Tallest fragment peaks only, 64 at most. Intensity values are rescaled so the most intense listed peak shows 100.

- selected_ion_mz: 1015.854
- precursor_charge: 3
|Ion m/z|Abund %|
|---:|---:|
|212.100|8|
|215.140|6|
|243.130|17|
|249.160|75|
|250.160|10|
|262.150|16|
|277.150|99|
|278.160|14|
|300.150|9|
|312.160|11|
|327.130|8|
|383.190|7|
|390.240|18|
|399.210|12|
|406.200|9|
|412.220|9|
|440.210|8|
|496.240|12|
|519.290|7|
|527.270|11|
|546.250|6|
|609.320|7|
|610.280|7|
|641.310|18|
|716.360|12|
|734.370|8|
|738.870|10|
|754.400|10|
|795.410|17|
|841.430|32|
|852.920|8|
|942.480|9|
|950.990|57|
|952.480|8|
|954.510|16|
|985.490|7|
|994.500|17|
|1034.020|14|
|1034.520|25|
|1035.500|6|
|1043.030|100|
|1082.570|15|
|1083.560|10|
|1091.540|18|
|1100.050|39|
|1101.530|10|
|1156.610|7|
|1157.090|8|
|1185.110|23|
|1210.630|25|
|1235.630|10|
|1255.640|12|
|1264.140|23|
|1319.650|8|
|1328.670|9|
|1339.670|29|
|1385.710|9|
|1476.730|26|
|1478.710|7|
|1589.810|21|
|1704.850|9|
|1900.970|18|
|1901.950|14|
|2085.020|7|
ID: LYLEGTGINPSPVDLHEQQLSLNQHSR (firm, 99%)
Elemental formula: C132H209N39O44
Cleavages seen: 23 of 26
From protein: NAD kinase 2, mitochondrial (Nadk2, Q1HCL7)
Precursor neutral mass: 3044.540 Da
Stretches of unproven order: L1-Y2, P12-V13, S26-R27
Labelled peaks: [(249.16, "a2"), (262.15, "y2"), (277.15, "b2"), (312.16, "y5-H2O^2+"), (390.24, "b3"), (399.21, "y3"), (406.20, "int(YLE)"), (412.22, "y7-H2O^2+"), (496.24, "int(PSPVD)"), (519.29, "b4"), (527.27, "y4"), (641.31, "y5"), (716.36, "b7-H2O"), (734.37, "b7"), (738.87, "y12^2+"), (754.40, "y6"), (795.41, "y13^2+"), (841.43, "y7"), (852.92, "y14^2+"), (942.48, "y16-NH3^2+"), (950.99, "y16^2+"), (954.51, "y8"), (985.49, "y17-H2O^2+"), (994.50, "y17^2+"), (1034.02, "y18-H2O^2+"), (1034.52, "y18-NH3^2+"), (1043.03, "y18^2+"), (1082.57, "y9"), (1091.54, "y19-NH3^2+"), (1100.05, "y19^2+"), (1156.61, "y20^2+"), (1185.11, "y21^2+"), (1210.63, "y10"), (1235.63, "y22^2+"), (1255.64, "y23-NH3^2+"), (1264.14, "y23^2+"), (1319.65, "y24-H2O^2+"), (1328.67, "y24^2+"), (1339.67, "y11"), (1476.73, "y12"), (1589.81, "y13"), (1704.85, "y14"), (1900.97, "y16"), (2085.02, "y18")]

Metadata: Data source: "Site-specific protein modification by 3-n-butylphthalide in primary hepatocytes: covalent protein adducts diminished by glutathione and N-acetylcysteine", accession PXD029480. The sample was sourced from Rattus norvegicus. Cleaved with trypsin. Recorded on Q Exactive HF-X.